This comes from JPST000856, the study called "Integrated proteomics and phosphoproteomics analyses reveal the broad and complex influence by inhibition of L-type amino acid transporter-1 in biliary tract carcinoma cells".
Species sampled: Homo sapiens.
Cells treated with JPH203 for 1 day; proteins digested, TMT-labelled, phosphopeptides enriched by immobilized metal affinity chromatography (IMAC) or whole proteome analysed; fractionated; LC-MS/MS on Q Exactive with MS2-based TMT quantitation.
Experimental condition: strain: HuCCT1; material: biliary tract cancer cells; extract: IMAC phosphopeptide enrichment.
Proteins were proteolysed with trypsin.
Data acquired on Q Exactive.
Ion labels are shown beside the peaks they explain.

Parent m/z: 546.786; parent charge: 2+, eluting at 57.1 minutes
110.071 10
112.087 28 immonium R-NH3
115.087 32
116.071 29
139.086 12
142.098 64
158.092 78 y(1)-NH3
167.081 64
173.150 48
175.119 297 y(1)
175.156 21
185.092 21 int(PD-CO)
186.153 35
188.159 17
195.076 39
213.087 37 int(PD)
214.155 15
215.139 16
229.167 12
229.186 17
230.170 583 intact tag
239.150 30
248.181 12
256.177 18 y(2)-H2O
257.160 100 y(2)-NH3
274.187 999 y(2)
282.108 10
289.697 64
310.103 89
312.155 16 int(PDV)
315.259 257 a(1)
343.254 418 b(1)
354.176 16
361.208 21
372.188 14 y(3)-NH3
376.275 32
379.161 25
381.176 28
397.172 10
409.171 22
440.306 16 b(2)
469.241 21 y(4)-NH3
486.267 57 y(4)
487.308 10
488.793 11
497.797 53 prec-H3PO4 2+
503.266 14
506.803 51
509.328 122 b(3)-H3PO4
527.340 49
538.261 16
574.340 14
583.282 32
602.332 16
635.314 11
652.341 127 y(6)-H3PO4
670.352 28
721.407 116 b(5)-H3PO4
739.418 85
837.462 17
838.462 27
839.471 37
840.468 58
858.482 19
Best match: (+229.16)-LPS(+79.97)PDVR (almost certain, 99%)
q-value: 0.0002 | Protein match: Uncharacterized protein C1orf198 (C1orf198, Q9H425) | Protein positions: 287-293 | Protein's organism: Homo sapiens | Neutral mass: 1091.557 Da